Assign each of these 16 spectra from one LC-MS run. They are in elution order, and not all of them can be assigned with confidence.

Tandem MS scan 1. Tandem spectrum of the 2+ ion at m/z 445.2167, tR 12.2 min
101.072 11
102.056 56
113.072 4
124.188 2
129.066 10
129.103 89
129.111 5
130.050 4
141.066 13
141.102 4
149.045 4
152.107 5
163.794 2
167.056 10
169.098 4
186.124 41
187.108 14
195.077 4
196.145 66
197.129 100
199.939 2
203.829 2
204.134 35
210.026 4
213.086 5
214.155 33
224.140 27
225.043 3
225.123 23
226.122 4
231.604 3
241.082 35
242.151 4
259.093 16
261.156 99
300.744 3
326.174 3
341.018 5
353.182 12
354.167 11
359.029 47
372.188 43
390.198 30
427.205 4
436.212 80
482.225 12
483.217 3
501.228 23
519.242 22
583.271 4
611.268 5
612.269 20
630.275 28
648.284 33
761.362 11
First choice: QLEEEGK[+57.0215]
Estimated probability: 65%
Not ruled out: QLEEENK (prob. 10%)
Observed mass: 888.419 Da
Assignments for the leading candidate: 261.156: y2, 436.212: p-H2O++, 102.056: imm(E), 372.188: y3-H2O, 186.124: y1-H2O, 241.082: int. EE-H2O, 204.134: y1, 214.155: a2, 648.284: y5, 390.198: y3, 630.275: y5-H2O, 224.140: b2-H2O, 501.228: y4-H2O, 225.123: b2-NH3, 519.242: y4, 259.093: int. EE, 187.108: y1-NH3, 482.225: b4-H2O, 353.182: b3-H2O, 101.072: a1, 354.167: b3-NH3, 761.362: y6, 611.268: b5-H2O, 242.151: b2

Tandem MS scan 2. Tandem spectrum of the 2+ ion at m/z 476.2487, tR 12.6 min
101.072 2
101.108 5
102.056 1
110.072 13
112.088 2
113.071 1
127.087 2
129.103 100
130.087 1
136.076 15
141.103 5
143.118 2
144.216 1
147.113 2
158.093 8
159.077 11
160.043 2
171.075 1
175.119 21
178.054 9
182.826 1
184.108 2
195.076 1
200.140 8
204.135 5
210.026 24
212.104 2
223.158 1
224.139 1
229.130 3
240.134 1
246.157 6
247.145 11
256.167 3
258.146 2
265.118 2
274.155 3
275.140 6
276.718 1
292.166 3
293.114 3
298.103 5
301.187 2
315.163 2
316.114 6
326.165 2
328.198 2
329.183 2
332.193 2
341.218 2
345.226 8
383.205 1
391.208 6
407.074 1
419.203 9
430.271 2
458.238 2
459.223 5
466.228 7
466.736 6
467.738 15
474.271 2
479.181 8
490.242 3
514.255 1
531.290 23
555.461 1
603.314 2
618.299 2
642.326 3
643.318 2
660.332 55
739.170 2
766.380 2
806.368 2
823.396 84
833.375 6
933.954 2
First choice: KYEE[+57.0215]VAR
Estimated probability: 70%
Not ruled out: KYE[+57.0215]EVAR (prob. 5%)
These differ only in where the modification sits.
Observed mass: 950.483 Da
Assignments for the leading candidate: 823.396: y6, 660.332: y5, 531.290: y4, 175.119: y1, 467.738: p-NH3++, 136.076: imm(Y), 479.181: int. YEE[+57.0215], 345.226: y3, 158.093: y1-NH3, 246.157: y2, 316.114: int. EE[+57.0215], 275.140: b2-NH3, 298.103: int. EE[+57.0215]-H2O, 101.108: a1, 274.155: b2-H2O, 642.326: y5-H2O, 293.114: int. YE, 229.130: y2-NH3, 292.166: b2, 112.088: imm(R-NH3), 328.198: y3-NH3, 806.368: y6-NH3, 265.118: int. YE-CO, 102.056: imm(E)

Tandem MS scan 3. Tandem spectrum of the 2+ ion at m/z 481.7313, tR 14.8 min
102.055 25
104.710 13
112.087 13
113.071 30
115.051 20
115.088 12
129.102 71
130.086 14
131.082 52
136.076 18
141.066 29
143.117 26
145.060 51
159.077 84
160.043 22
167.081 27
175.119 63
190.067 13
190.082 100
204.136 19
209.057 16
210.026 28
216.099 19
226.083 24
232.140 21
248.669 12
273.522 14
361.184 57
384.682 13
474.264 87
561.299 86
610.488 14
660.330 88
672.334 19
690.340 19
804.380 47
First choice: GTNESLE[+57.0215]R
Estimated probability: 75%
Observed mass: 961.448 Da
Assignments: 474.264: y3, 561.299: y4, 159.077: b2, 175.119: y1, 361.184: y2, 131.082: a2, 804.380: y6, 141.066: b2-H2O, 102.055: imm(E), 690.340: y5, 216.099: int. TN, 672.334: y5-H2O, 112.087: imm(R-NH3)

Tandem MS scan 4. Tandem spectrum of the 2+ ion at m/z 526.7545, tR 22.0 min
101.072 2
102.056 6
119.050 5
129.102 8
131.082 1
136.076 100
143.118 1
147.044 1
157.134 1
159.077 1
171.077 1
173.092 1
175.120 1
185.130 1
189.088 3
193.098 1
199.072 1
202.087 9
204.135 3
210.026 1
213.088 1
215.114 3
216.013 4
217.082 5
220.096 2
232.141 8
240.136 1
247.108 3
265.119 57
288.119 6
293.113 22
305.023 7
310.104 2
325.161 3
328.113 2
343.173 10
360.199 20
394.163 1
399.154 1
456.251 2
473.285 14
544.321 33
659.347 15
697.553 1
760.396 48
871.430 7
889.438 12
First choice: unassigned
Observed mass: 1051.494 Da

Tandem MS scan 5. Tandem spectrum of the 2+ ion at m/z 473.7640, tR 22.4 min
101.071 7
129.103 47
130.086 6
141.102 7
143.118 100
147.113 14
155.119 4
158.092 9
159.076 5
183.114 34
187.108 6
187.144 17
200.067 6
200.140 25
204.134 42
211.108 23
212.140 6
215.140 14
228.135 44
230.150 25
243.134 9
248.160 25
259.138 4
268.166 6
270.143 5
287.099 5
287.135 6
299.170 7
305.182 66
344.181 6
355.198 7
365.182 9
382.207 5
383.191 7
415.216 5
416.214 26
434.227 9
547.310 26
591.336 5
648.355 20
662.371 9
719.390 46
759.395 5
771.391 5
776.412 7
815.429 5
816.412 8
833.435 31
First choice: INATLE[+57.0215]TK
Estimated probability: 75%
Observed mass: 945.513 Da
Assignments: 129.103: y1-H2O, 719.390: y6, 228.135: b2, 833.435: y7, 547.310: y4, 416.214: y3-H2O, 200.140: a2, 248.160: y2, 230.150: y2-H2O, 211.108: b2-NH3, 648.355: y5, 187.144: int. TL-CO, 147.113: y1, 215.140: int. TL, 434.227: y3, 816.412: y7-NH3, 383.191: b4-NH3, 299.170: b3, 287.135: int. NAT, 130.086: y1-NH3, 382.207: b4-H2O, 815.429: y7-H2O

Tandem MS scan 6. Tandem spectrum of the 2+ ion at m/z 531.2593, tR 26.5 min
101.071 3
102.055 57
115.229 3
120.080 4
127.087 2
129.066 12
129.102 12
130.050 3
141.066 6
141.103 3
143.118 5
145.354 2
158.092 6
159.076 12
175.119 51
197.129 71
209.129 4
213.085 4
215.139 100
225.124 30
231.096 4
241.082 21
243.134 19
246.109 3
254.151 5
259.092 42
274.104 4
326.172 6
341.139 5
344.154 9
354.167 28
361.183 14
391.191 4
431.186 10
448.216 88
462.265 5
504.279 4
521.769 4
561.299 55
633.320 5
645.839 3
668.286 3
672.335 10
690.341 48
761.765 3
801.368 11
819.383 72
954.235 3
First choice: ELEEISE[+57.0215]R
Estimated probability: 35%
Not ruled out: ELEELSE[+57.0215]R (prob. 35%)
Mass alone cannot separate the I and L versions.
Observed mass: 1060.504 Da
Assignments for the leading candidate: 215.139: a2, 448.216: y3, 819.383: y6, 102.055: a1, 561.299: y4, 175.119: y1, 690.341: y5, 259.092: int. EE, 225.124: b2-H2O, 354.167: b3-H2O, 241.082: int. EE-H2O, 243.134: b2, 361.183: y2, 801.368: y6-H2O, 431.186: y3-NH3, 672.335: y5-H2O, 344.154: y2-NH3, 158.092: y1-NH3, 231.096: int. EE-CO, 274.104: int. SE[+57.0215], 246.109: int. SE[+57.0215]-CO

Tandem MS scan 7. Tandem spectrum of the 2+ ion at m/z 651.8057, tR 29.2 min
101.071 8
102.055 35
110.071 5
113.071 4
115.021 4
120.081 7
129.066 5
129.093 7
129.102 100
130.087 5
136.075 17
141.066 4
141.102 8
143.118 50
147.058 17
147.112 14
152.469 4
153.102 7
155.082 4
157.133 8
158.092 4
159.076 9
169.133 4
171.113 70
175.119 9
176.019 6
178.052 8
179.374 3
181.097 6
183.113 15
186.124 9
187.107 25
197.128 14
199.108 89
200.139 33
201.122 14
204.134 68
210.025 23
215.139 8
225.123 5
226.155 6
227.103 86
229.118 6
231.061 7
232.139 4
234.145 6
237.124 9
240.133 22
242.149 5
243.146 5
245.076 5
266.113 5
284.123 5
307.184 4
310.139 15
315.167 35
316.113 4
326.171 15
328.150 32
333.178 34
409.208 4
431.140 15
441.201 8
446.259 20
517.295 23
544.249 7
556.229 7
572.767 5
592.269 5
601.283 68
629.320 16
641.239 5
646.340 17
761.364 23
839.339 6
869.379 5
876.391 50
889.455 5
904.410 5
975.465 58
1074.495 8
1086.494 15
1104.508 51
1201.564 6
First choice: TPEVDDEALE[+57.0215]K
Estimated probability: 70%
Not ruled out: TPEVDDEALEK[+57.0215] (prob. 5%)
These differ only in where the modification sits.
Observed mass: 1301.597 Da
Assignments for the leading candidate: 129.102: y1-H2O, 199.108: b2, 227.103: int. PE, 171.113: a2, 601.283: y10++, 975.465: y8, 1104.508: y9, 876.391: y7, 315.167: y2-H2O, 102.055: imm(E), 333.178: y2, 328.150: b3, 761.364: y6, 517.295: y4, 446.259: y3, 646.340: y5, 629.320: y5-NH3, 326.171: int. PEV, 431.140: int. DDEA, 1086.494: y9-H2O, 310.139: b3-H2O, 201.122: int. EV-CO, 147.112: y1, 544.249: y9-NH3++, 231.061: int. DD, 1201.564: y10, 839.339: b8-H2O, 181.097: b2-H2O, 229.118: int. EV, 592.269: y10-H2O++, 130.087: y1-NH3, 245.076: int. DE, 409.208: b4-H2O, 316.113: int. DEA

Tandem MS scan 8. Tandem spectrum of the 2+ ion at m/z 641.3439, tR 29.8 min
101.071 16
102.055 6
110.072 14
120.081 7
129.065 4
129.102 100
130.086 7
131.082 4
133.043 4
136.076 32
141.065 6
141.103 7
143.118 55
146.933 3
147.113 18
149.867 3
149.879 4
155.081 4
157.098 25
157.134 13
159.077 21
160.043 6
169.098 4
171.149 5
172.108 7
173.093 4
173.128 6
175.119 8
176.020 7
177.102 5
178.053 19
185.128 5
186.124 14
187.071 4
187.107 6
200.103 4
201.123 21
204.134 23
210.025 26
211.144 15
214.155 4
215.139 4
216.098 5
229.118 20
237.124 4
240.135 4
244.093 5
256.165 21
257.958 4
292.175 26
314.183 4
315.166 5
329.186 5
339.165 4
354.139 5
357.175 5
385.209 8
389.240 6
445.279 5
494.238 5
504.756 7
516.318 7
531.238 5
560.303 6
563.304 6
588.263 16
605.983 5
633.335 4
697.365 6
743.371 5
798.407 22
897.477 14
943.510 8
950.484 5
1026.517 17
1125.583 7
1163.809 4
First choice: no confident match
Observed mass: 1280.673 Da

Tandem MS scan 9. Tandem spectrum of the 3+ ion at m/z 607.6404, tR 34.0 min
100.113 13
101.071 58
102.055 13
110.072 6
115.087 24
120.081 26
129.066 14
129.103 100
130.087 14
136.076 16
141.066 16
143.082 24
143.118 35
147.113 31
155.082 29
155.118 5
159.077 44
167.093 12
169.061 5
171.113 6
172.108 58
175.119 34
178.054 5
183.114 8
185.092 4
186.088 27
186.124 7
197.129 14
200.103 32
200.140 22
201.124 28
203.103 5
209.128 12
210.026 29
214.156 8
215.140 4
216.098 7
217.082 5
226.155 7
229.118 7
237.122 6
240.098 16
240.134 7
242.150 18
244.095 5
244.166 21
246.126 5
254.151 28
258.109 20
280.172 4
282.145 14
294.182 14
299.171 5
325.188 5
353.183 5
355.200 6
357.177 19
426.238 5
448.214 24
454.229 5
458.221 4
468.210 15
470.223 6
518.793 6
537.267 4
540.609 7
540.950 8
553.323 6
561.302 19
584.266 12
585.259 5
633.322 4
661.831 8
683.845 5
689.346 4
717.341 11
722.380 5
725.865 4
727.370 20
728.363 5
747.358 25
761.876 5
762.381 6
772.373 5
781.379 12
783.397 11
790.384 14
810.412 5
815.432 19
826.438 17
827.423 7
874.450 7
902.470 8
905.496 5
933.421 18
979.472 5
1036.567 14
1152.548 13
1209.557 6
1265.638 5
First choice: AAVEQLTEEQK[+57.0215]NEFK
Estimated probability: 50%
Not ruled out: AAVEQLTEE[+57.0215]QKNEFK (prob. 10%); AAVEQLTEEQKNE[+57.0215]FK (prob. 5%)
These differ only in where the modification sits.
Observed mass: 1819.899 Da
Assignments for the leading candidate: 129.103: y1-H2O, 101.071: imm(Q), 147.113: y1, 120.081: imm(F), 143.082: b2, 115.087: a2, 242.150: b3, 790.384: y12++, 294.182: y2, 130.087: y1-NH3, 102.055: imm(E), 781.379: y12-H2O++, 717.341: y11-NH3++, 214.156: a3, 661.831: y10++, 1209.557: y9, 979.472: y7, 722.380: y5, 353.183: b4-H2O, 725.865: y11++, 537.267: y4

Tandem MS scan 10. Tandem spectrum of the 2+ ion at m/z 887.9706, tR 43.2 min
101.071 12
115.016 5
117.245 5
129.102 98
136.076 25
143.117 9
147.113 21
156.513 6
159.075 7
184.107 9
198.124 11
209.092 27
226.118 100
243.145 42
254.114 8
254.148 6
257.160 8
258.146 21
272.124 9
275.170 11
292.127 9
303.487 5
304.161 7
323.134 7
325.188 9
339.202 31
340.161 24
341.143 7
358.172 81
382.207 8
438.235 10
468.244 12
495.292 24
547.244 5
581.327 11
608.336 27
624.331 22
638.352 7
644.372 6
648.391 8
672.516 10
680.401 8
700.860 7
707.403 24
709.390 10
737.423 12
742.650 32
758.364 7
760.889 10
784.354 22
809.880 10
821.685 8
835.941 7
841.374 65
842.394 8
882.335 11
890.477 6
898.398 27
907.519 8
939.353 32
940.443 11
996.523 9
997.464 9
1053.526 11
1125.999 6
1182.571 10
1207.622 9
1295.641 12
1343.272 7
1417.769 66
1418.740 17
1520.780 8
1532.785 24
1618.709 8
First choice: NKDPLNE[+57.0215]TVVGLYQK
Estimated probability: 70%
Observed mass: 1773.927 Da
Assignments: 226.118: b2-NH3, 129.102: y1-H2O, 358.172: b3, 1417.769: y12, 243.145: b2, 608.336: y5, 136.076: imm(Y), 707.403: y6, 1532.785: y13, 340.161: b3-H2O, 147.113: y1, 258.146: y2-NH3, 101.071: imm(Q), 275.170: y2, 709.390: y12++, 438.235: y3, 1207.622: y10, 325.188: int. PLN, 257.160: y2-H2O, 907.519: y8, 341.143: b3-NH3

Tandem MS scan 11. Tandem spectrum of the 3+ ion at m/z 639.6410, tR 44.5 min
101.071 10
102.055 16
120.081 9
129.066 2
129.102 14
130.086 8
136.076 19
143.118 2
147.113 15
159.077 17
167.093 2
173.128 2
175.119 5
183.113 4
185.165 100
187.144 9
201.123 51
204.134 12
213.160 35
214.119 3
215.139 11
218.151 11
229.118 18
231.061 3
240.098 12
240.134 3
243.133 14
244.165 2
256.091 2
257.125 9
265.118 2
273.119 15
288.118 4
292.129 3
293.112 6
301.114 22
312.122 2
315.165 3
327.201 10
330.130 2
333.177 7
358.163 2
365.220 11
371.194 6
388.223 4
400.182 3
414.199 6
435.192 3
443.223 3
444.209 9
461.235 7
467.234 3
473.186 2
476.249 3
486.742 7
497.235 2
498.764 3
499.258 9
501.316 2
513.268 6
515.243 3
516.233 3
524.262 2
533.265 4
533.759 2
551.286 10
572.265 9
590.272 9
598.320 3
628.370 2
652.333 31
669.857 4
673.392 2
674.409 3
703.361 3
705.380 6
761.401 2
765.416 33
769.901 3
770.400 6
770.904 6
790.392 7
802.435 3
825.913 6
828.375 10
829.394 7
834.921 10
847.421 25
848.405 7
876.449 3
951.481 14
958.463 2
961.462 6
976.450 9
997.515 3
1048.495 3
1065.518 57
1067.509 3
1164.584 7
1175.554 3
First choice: LEQQVDDLEGSLEQE[+57.0215]K
Estimated probability: 75%
Observed mass: 1915.901 Da
Assignments: 847.421: y7, 102.055: imm(E), 147.113: y1, 129.102: y1-H2O, 243.133: b2, 215.139: a2, 828.375: b7, 101.071: imm(Q), 590.272: y4, 976.450: y8, 444.209: y3-NH3, 499.258: b4, 572.265: y4-H2O, 130.086: y1-NH3, 461.235: y3, 790.392: y6, 333.177: y2, 829.394: y7-H2O, 371.194: b3, 598.320: b5, 703.361: y5, 443.223: y3-H2O, 315.165: y2-H2O, 167.093: y2++, 958.463: y8-H2O

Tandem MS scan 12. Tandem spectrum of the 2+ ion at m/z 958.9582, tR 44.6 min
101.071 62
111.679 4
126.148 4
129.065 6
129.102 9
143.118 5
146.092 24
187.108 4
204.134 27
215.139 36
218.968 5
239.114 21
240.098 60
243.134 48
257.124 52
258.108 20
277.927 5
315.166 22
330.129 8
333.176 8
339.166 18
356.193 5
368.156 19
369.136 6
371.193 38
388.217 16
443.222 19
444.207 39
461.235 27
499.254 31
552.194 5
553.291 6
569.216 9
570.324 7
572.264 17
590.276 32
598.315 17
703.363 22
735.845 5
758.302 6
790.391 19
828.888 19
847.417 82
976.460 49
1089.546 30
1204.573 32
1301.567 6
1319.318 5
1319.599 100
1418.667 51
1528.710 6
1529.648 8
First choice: LEQQVDDLEGSLEQEK[+57.0215]
Estimated probability: 40%
Not ruled out: LEQQVDDLEGSLEQE[+57.0215]K (prob. 35%)
These differ only in where the modification sits.
Observed mass: 1915.902 Da
Assignments for the leading candidate: 1319.599: y11, 847.417: y7, 101.071: imm(Q), 240.098: int. EQ-H2O, 257.124: int. QQ, 1418.667: y12, 976.460: y8, 243.134: b2, 444.207: y3-NH3, 371.193: b3, 215.139: a2, 1204.573: y10, 590.276: y4, 499.254: b4, 1089.546: y9, 204.134: y1, 461.235: y3, 703.363: y5, 315.166: y2-H2O, 258.108: int. EQ, 828.888: y14-H2O++, 443.222: y3-H2O, 790.391: y6, 598.315: b5, 572.264: y4-H2O, 330.129: int. VDD, 333.176: y2, 570.324: a5, 1528.710: y13-H2O, 356.193: int. QQV, 187.108: y1-NH3

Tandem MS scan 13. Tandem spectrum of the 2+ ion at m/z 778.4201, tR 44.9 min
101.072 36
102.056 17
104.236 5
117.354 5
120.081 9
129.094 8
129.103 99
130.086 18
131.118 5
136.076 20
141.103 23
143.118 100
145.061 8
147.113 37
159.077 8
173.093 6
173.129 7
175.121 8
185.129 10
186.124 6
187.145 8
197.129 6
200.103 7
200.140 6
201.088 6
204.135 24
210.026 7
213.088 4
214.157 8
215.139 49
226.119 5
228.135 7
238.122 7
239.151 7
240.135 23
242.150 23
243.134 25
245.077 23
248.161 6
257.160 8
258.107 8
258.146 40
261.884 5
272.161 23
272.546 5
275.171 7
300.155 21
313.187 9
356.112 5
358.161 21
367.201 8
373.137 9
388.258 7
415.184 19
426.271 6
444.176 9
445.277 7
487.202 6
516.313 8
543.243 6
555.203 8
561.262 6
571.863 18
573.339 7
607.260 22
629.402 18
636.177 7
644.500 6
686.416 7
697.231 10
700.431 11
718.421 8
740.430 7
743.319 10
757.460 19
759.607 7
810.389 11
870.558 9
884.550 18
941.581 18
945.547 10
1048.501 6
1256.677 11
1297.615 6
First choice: [+57.0215]-IEDEQALALQLQK
Estimated probability: 40%
Not ruled out: IE[+57.0215]DEQALALQLQK (prob. 25%)
These differ only in where the modification sits.
Observed mass: 1554.826 Da
Assignments for the leading candidate: 143.118: a1, 129.103: y1-H2O, 258.146: y2-NH3, 147.113: y1, 101.072: imm(Q), 272.161: a2, 300.155: b2, 415.184: b3, 130.086: y1-NH3, 629.402: y5, 884.550: y8, 102.056: imm(E), 1256.677: y11, 700.431: y6, 743.319: b6, 373.137: int. DEQ, 313.187: int. QAL, 257.160: y2-H2O, 516.313: y4, 388.258: y3, 275.171: y2, 426.271: int. LALQ

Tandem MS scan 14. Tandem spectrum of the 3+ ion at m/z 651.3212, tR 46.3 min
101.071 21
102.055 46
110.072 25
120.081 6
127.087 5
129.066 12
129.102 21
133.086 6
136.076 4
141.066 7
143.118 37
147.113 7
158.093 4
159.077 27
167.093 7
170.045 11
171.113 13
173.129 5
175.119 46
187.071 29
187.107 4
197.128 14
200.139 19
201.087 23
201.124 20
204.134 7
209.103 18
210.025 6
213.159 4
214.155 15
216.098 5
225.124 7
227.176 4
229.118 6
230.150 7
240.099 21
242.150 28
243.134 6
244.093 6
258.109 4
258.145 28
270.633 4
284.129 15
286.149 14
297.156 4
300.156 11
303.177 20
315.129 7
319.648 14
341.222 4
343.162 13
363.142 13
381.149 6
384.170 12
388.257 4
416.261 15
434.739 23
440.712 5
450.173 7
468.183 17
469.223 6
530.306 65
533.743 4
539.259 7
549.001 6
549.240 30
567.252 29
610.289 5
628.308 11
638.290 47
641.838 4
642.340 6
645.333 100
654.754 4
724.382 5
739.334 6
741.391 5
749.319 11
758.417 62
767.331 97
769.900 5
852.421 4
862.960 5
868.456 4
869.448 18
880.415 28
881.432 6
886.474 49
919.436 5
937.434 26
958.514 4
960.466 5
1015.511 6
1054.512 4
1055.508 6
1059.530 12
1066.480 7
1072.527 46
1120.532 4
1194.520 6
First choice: HAD[+57.0215]SVAELGEQIDNLQR
Estimated probability: 85%
Calculated mass: 1950.9395 Da
Bonds covered: 15 of 16
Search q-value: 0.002
Observed mass: 1950.942 Da
Assignments: 645.333: y5, 767.331: b7, 530.306: y4, 758.417: y6, 886.474: y7, 638.290: b6, 175.119: y1, 102.055: imm(E), 143.118: int. VA-CO, 549.240: b5-H2O, 187.071: int. GE, 567.252: b5, 258.145: int. SVA, 880.415: b8, 242.150: int. QI, 159.077: int. GE-CO, 937.434: b9, 110.072: imm(H), 201.087: int. AE, 434.739: y7-H2O++, 101.071: imm(Q), 240.099: int. EQ-H2O, 201.124: int. ID-CO, 303.177: y2, 869.448: y7-NH3, 209.103: b2, 468.183: b4, 416.261: y3, 284.129: b5++, 214.155: int. QI-CO, 286.149: y2-NH3, 319.648: b6++, 171.113: int. VA, 343.162: int. IDN, 363.142: b3-H2O, 384.170: b7++, 628.308: y5-NH3, 749.319: b7-H2O, 300.156: int. VAE, 1066.480: b10, 315.129: int. GEQ, 539.259: a5, 450.173: b4-H2O, 225.124: int. EL-H2O, 1055.508: y9-NH3, 229.118: int. ID, 1015.511: y8, 244.093: int. AD[+57.0215], 243.134: int. EL, 381.149: b3, 739.334: a7, 469.223: b9++, 440.712: b8++, 741.391: y6-NH3, 216.098: int. AD[+57.0215]-CO, 258.109: int. EQ, 852.421: a8, 158.093: y1-NH3, 868.456: y7-H2O, 187.107: int. SV, 533.743: b10++

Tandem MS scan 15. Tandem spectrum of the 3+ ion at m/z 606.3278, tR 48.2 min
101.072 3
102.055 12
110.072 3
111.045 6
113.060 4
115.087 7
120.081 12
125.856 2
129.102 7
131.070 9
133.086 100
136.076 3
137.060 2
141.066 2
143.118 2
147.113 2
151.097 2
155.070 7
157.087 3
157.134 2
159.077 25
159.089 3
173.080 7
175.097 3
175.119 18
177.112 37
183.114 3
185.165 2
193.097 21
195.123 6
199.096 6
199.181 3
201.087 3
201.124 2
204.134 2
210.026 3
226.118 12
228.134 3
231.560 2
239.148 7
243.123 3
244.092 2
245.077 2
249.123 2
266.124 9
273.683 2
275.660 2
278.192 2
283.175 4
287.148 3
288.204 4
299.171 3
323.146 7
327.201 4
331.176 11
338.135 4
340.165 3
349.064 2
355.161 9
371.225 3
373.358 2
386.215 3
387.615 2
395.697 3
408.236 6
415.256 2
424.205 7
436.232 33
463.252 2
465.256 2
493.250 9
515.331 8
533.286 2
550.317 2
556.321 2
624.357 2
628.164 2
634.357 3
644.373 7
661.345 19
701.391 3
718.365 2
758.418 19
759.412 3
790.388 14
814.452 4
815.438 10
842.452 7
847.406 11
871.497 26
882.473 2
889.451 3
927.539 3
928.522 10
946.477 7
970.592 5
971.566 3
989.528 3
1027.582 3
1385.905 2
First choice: HQGLPQE[+57.0215]VLNENLLR
Estimated probability: 55%
Not ruled out: HQGLPQEVLNE[+57.0215]NLLR (prob. 5%)
These differ only in where the modification sits.
Observed mass: 1815.962 Da
Assignments for the leading candidate: 436.232: b4, 871.497: y7, 661.345: b6, 758.418: y6, 175.119: y1, 102.055: imm(E), 331.176: b6++, 847.406: b7, 266.124: b2, 515.331: y4, 644.373: y5, 424.205: b7++, 946.477: b8, 323.146: b3, 408.236: a4, 288.204: y2, 327.201: int. VLN, 110.072: imm(H), 101.072: imm(Q), 299.171: int. QGL, 533.286: b5

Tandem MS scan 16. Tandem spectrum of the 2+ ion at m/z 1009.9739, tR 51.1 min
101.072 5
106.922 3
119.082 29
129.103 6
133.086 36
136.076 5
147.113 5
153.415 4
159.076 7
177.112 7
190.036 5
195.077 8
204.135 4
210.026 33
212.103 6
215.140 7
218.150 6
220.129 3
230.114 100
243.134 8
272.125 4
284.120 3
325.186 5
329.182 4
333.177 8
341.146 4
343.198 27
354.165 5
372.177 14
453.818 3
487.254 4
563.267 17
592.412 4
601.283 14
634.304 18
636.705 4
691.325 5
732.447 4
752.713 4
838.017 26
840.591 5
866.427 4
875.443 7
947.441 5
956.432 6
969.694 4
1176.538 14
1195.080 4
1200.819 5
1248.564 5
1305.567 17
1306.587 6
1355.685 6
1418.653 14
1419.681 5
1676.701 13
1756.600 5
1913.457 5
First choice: TQLEELED[+57.0215]ELQATEDAK
Estimated probability: 40%
Not ruled out: TQLEELEDE[+57.0215]LQATEDAK (prob. 30%)
These differ only in where the modification sits.
Observed mass: 2017.933 Da
Assignments for the leading candidate: 230.114: b2, 343.198: b3, 634.304: y6, 563.267: y5, 1176.538: y10, 1418.653: y12, 372.177: int. LEE, 601.283: b5, 333.177: y3, 243.134: int. LE, 875.443: y8, 215.140: int. LE-CO, 212.103: b2-H2O, 129.103: y1-H2O, 218.150: y2, 147.113: y1, 325.186: b3-H2O, 101.072: imm(Q), 354.165: int. LEE-H2O

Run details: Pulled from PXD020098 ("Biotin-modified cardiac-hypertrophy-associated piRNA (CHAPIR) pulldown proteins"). Taxonomy: Mus musculus. The study asks how a cardiac-hypertrophy-associated piRNA (CHAPIR) regulates cardiomyocyte hypertrophy by identifying its protein partners. Cardiomyocytes were transfected with 3'-biotinylated CHAPIR or a negative control RNA, and streptavidin pull-downs were resolved by SDS-PAGE and the whole lanes analysed by LC-MS/MS. Only the CHAPIR pull-down run is deposited here. Cardiomyocytes transfected with biotinylated CHAPIR for 48 h; lysate streptavidin-Sepharose pull-down, boiled in SDS loading buffer, SDS-PAGE with Coomassie staining, whole-lane excision, LC-MS/MS on Q Exactive. Recorded for this sample: material: cardiomyocytes; treatment: biotinylated CHAPIR piRNA pull-down; time: 48 h after transfection; extract: streptavidin bead pull-down, whole gel lane. Peptides were produced with trypsin as the protease. Run on Q Exactive.